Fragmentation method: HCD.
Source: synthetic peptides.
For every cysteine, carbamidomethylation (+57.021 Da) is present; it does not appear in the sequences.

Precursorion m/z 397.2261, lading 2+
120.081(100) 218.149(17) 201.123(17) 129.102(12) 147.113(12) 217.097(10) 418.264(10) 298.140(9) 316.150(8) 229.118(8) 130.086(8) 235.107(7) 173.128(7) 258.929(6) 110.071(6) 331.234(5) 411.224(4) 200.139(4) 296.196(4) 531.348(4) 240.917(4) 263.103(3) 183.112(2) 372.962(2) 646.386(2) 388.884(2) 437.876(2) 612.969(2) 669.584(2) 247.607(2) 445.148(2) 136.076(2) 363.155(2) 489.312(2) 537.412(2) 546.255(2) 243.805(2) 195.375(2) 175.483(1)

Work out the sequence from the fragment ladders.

The precursor's neutral mass is 792.438 Da, given m/z 397.2261 and charge 2+.

The y-ion series, read from the C-terminus, with a start of 19.018 (water plus a proton):
y1 147.113: +128.095 = K
y2 218.149: +71.036 = A
y3 331.234: +113.085 = L/I
y4 418.264: +87.030 = S
y5 531.348: +113.084 = L/I
y6 646.386: +115.038 = D
From the final y ion to the whole peptide (MH+): 147.06 = F

We match the spectrum to FDISLAK, calculated mass 792.438 Da. These steps cannot tell L from I.

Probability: 0.99
Explained peaks:
120.08,Imm-F
129.10,y1-H2O+
130.09,y1-NH3+
147.11,y1+
200.14,y2-H2O+
201.12,y2-NH3+
218.15,y2+
229.12,internal DI
235.11,a2+
263.10,b2+
298.14,internal DIS-H2O
316.15,internal DIS
331.23,y3+
418.26,y4+
531.35,y5+
646.39,y6+